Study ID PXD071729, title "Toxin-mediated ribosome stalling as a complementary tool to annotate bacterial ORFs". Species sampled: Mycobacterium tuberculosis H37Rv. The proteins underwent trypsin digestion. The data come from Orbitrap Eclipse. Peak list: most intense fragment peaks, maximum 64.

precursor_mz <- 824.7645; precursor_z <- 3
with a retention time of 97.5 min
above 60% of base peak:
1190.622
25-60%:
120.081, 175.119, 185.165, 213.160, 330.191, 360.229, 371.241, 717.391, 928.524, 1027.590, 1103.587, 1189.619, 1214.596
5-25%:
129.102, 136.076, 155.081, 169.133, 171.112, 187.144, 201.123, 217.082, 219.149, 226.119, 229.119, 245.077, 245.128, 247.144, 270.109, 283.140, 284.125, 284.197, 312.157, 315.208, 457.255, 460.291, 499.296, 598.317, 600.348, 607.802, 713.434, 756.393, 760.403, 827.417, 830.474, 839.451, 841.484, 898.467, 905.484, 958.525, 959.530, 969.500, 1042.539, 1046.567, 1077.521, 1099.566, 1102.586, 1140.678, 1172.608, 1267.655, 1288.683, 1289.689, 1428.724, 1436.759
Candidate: DGKPVTSAAAAM[Oxidation]DTLVSQLTQPVR
Confidence: 0.99
Other candidates: n/a
Modified residues: oxidation on M12
Formula: C104H178N30O37S
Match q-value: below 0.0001
From protein: Malonyl CoA-acyl carrier protein transacylase (fabD, P9WNG5)
Organism: Mycobacterium tuberculosis
Neutral mass: 2471.272 Da
Order not shown by the fragments: D1-T6, S7-A8, M12-T14, P22-V23
Identified fragments: 175.12 (y1), 283.14 (b3-18), 284.13 (b3-17), 371.24 (y3), 499.30 (y4), 598.32 (b6), 600.35 (y5), 713.43 (y6), 756.39 (b8), 827.42 (b9), 841.48 (y7), 898.47 (b10), 928.52 (y8), 969.50 (b11), 1027.59 (y9), 1042.54 (b21-18^2), 1140.68 (y10)
Probable second peptide in the scan: IVFVSGSQLGAELATR/2 at m/z 824.46, with 213.16 (b2), 360.23 (b3), 460.29 (y4), 717.39 (y7), 830.47 (y8), 1102.59 (y11), 1189.62 (y12), 1288.68 (y13)